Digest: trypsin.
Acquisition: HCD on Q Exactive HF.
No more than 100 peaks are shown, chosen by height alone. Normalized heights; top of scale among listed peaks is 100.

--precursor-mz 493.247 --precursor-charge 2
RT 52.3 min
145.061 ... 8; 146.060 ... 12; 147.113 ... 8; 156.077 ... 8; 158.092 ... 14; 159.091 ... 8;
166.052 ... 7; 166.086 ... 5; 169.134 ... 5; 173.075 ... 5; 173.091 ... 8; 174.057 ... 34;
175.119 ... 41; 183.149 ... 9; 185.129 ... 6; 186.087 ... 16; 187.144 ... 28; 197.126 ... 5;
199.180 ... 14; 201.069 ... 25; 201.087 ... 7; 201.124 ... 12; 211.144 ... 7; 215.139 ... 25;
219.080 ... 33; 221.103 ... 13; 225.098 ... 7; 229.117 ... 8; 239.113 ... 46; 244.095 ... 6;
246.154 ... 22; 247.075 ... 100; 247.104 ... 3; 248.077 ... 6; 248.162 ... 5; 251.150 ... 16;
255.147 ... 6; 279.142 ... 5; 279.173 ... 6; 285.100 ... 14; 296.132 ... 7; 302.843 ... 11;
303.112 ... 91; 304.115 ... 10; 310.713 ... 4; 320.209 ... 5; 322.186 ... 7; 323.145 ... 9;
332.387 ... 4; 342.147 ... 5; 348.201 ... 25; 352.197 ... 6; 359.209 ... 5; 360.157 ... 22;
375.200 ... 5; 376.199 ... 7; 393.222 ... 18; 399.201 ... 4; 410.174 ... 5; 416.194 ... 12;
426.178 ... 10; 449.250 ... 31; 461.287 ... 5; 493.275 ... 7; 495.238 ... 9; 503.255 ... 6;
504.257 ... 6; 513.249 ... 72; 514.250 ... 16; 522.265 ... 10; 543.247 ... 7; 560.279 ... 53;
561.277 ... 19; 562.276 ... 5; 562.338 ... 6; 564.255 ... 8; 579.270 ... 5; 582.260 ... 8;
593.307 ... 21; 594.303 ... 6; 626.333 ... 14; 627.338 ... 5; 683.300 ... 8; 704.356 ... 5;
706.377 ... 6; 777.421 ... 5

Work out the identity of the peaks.
b2 = 247.075 | y2 = 303.112 | y4 = 513.249 | y2-CH4SO = 239.113 | a2 = 219.080 | y4-CH4SO = 449.250 | internal-PLH = 348.201 | b3 = 360.157 | y4 isotope = 514.250 | y2-H2O = 285.100 | y5 = 626.333 | y3 = 416.194 | y2 isotope = 304.115 | y4-H2O = 495.238 | y1 = 166.052 | y3-CH4SO = 352.197 | b2 isotope = 248.077 | b3-H2O = 342.147 | internal-LPLH = 461.287 | y5 isotope = 627.338

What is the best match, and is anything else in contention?
* MDLLPLHM(ox), 98%